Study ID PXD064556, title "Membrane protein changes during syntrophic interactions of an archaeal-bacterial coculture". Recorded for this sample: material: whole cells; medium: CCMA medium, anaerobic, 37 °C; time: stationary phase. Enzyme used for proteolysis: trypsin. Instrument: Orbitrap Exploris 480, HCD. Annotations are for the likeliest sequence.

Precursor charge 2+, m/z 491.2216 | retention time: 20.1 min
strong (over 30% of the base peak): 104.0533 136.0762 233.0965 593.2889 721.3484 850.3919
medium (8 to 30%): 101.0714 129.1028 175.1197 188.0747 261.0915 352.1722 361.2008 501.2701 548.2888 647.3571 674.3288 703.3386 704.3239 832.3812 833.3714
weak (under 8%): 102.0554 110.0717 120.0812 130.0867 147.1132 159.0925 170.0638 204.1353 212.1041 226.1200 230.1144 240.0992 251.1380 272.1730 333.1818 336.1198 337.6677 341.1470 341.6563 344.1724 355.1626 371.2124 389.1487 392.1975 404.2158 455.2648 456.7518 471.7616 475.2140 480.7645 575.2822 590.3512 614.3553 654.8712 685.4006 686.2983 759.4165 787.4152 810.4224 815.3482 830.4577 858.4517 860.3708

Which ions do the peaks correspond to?
175.1197 y1 +R; 361.2008 y2 +W; 593.2889 y4 +TM; 721.3484 y5 +Q; 850.3919 y6 +E; 261.0915 b2 +ME; 389.1487 b3 +Q; 344.1724 y2-NH3; 475.2140 y3-NH3; 575.2822 y4-H2O; 703.3386 y5-H2O; 704.3239 y5-NH3; 352.1722 y5-H2O(2+); 832.3812 y6-H2O; 833.3714 y6-NH3; 233.0965 a2; 212.1041 QT-H2O internal; 230.1144 QT internal; 101.0714 imm(Q); 102.0554 imm(E); 104.0533 imm(M); 159.0925 imm(W)

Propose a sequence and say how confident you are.
MEQTMWR, probability 0.99
Apparently also in the isolation window: YERPQIALPAGEK (3+), giving 147.1132 y1; 404.2158 y4; 501.2701 y5; 614.3553 y6; 674.3288 b5; 787.4152 b6; 858.4517 b7